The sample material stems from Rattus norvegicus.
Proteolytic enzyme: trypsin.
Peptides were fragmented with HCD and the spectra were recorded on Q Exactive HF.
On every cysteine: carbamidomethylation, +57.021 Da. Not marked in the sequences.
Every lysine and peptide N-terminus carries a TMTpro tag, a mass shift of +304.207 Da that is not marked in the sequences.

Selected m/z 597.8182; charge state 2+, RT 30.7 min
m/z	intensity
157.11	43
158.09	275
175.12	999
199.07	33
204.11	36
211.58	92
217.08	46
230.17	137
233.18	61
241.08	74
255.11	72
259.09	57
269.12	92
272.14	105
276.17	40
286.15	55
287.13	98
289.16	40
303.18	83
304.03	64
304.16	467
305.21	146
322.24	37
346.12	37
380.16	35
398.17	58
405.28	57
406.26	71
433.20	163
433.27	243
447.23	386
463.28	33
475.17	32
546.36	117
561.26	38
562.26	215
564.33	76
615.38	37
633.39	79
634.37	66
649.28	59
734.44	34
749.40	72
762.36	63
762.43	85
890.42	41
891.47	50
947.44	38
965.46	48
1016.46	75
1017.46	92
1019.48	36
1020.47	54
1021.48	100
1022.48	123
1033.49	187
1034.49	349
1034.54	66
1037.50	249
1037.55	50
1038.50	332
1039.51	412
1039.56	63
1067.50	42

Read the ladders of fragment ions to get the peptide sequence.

With m/z 597.8182 and charge 2+, the precursor has a neutral mass of 1193.622 Da.

y ladder, starting at 19.018 for water plus a proton, read from the C-terminus:
y1 175.12: +156.10 = R
y2 304.16: +129.04 = E
y3 433.20: +129.04 = E
y5 649.28: +216.08 = perhaps D + T, or E + S (order unknown)
y6 762.36: +113.08 = L/I
Delta (MH+ - last y): 432.27 = Q with the terminal +304.21

b fragments, read from the N-terminus, starting with one proton (1.007):
b1 433.27: +432.26 = Q with the terminal +304.21
b2 546.36: +113.09 = L/I
b3 633.39: +87.03 = S
b4 762.43: +129.04 = E
b5 891.47: +129.04 = E
(MH+ - H2O) less the final b ion: 285.15 = perhaps E + R, or V + W (order unknown)

The match is the peptide QLSEEER. Its calculated mass is 1193.621 Da. Note that the steps do not separate L from I.

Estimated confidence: 0.99
Marked peaks: y1-H2O 157.11; y1-NH3 158.09; y1 175.12; y2-H2O 286.15; y2-NH3 287.13; y2 304.16; whole tag 305.21; int. SEE 346.12; a1 405.28; y3 433.20; b1 433.27; int. SEEE 475.17; b2 546.36; b3-H2O 615.38; b3 633.39; y5 649.28; a4 734.44; y6 762.36; b4 762.43; b5 891.47